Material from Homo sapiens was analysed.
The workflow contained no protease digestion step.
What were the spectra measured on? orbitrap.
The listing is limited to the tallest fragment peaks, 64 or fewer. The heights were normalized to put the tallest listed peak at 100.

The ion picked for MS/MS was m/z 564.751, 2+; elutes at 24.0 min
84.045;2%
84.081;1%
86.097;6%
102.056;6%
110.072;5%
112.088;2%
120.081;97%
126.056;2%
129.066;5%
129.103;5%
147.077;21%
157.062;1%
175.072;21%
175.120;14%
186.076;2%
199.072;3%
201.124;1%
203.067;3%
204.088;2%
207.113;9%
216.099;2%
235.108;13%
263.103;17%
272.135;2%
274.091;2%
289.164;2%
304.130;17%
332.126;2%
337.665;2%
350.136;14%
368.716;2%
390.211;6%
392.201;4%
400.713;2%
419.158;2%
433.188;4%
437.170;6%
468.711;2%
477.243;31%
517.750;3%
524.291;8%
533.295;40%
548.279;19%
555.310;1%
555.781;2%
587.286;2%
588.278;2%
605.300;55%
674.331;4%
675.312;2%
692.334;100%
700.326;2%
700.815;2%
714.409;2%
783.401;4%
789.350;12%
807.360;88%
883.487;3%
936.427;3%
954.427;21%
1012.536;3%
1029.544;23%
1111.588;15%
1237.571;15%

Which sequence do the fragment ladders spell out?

Precursor m/z = 564.751, charge = 2+, neutral mass = 1127.487 Da.

y series, reading in from the C-terminus, initial value water plus a proton (19.018):
y1 175.120: +156.102 = R
y2 289.164: +114.044 = N
y3 390.211: +101.047 = T
y4 477.243: +87.032 = S
y5 548.279: +71.036 = A
y6 605.300: +57.021 = G
y7 692.334: +87.034 = S
y8 807.360: +115.026 = D
y9 954.427: +147.067 = F
Subtract the last y ion from the whole peptide (MH+): 174.07 = possibly S + S

The b series is read from the N-terminus and starts from a proton (1.007):
b2 175.072: +174.065 = possibly A + C, or S + S (order not shown)
b4 437.170: +262.098 = possibly D + F, or M + M (order not shown)

Partial sequence: <174.065>FDSGASTNR.

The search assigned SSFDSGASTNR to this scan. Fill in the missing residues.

174.065 Da is SS, whose residues add up to 174.064.
Whole peptide: calculated 1127.484 Da, measured 1127.487.

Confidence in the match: 99%
Fragment annotation: [(112.088, "imm. R-NH3"), (120.081, "imm. F"), (129.066, "internal GA"), (147.077, "a(2)"), (157.062, "b(2)-H2O"), (175.072, "b(2)"), (175.120, "y(1)"), (203.067, "internal DS"), (207.113, "internal SF-CO"), (216.099, "internal TN"), (235.108, "internal SF"), (263.103, "internal FD"), (272.135, "y(2)-NH3"), (289.164, "y(2)"), (304.130, "b(3)-H2O"), (332.126, "internal SFD-H2O"), (337.665, "y(7)-H2O++"), (350.136, "internal SFD"), (390.211, "y(3)"), (419.158, "b(4)-H2O"), (437.170, "b(4)"), (468.711, "y(9)-H2O++"), (477.243, "y(4)"), (548.279, "y(5)"), (587.286, "y(6)-H2O"), (588.278, "y(6)-NH3"), (605.300, "y(6)"), (674.331, "y(7)-H2O"), (675.312, "y(7)-NH3"), (692.334, "y(7)"), (789.350, "y(8)-H2O"), (807.360, "y(8)"), (936.427, "y(9)-H2O"), (954.427, "y(9)")]